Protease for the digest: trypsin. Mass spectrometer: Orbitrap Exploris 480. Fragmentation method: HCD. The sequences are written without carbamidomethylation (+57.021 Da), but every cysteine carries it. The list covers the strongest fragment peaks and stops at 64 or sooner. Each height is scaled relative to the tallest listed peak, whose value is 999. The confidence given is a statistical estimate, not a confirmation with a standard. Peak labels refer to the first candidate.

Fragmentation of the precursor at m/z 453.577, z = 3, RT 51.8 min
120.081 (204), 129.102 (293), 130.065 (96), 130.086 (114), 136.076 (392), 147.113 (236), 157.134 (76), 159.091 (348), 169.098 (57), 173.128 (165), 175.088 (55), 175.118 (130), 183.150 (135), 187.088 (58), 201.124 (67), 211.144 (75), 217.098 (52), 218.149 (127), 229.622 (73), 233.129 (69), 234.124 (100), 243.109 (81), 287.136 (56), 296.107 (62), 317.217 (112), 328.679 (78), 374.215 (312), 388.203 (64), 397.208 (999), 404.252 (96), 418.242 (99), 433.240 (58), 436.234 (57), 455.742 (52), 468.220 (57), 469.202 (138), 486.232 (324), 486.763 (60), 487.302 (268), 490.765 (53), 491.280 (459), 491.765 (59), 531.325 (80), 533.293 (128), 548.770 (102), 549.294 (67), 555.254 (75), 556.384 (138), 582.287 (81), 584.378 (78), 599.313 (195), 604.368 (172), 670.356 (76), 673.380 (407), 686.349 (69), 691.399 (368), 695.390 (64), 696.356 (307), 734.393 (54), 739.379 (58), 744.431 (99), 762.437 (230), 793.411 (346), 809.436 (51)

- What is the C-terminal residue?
  Residue: arginine (R).

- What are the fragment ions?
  {"y1": 175.118, "y3": 374.215, "y4": 487.302, "y5": 673.380, "b4": 486.232, "b5++": 287.136, "b6": 686.349, "y5-NH3++": 328.679, "y9-H2O++": 549.294, "b4-H2O": 468.220, "b4-NH3": 469.202, "b5-H2O": 555.254, "imm. W": 159.091}

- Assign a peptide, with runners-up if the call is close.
  DKNQSIWIAQR
Confidence: very strong
Likely interfering peptide: DKNGAIASLSSVAK, 3+, precursor 454.25. Ions: y1 147.113, y2 218.149, y3 317.217, y4 404.252, y5 491.280, b6 599.313, y6 604.368, b7 670.356, y7 691.399, y8 762.437